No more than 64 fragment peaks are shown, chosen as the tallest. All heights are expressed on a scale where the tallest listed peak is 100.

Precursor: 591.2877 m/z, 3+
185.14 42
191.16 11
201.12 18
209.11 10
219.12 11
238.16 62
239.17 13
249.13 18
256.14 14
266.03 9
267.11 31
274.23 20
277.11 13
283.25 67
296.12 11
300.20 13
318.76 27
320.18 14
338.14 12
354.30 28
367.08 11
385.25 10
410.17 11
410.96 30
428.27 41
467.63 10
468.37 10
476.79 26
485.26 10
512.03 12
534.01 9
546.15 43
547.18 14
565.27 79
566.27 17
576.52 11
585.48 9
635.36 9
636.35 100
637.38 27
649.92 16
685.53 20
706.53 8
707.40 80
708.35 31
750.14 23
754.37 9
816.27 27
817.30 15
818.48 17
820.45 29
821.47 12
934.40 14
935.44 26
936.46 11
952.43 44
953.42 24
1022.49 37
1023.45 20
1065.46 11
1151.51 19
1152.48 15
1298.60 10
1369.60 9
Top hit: K[+8.0142]HEAFESDLAAHQDR[+10.0083]
Certainty: confident, 99%
Modified residues: a heavy SILAC label on K1 and a heavy SILAC label on R15; Monoisotopic mass: 1770.8404 Da; Error: +0.5 ppm; Share of listed intensity explained: 73%
Assigned peaks: 185.14 (y1 +R[+10.0083]) | 300.20 (y2 +D) | 428.27 (y3 +Q) | 565.27 (y4 +H) | 283.25 (y4²⁺) | 636.35 (y5 +A) | 707.40 (y6 +A) | 354.30 (y6²⁺) | 820.45 (y7 +L) | 410.96 (y7²⁺) | 935.44 (y8 +D) | 1022.49 (y9 +S) | 512.03 (y9²⁺) | 1151.51 (y10 +E) | 576.52 (y10²⁺) | 1298.60 (y11 +F) | 649.92 (y11²⁺) | 1369.60 (y12 +A) | 685.53 (y12²⁺) | 750.14 (y13²⁺ +E) | 818.48 (y14²⁺ +H) | 546.15 (y14³⁺) | 274.23 (b2 +K[+8.0142]H) | 952.43 (b8) | 476.79 (b8²⁺) | 1065.46 (b9 +L) | 256.14 (b2-H2O) | 385.25 (b3-H2O) | 934.40 (b8-H2O) | 410.17 (y3-H2O or b7-H2O²⁺) | 585.48 (precursor-H2O³⁺) | 566.27 (y4+i) | 637.38 (y5+i) | 708.35 (y6+i) | 821.47 (y7+i) | 936.46 (y8+i) | 953.42 (b8+i) | 1023.45 (y9+i) | 1152.48 (y10+i)

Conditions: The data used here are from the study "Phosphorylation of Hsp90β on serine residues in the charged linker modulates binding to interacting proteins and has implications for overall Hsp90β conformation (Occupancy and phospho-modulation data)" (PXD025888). Sampled organism(s): Homo sapiens. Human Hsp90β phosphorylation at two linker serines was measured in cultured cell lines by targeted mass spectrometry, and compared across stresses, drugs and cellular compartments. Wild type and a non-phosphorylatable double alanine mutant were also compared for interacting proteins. What were the spectra measured on? Orbitrap Fusion. Fragment tolerance: 0.5 m/z.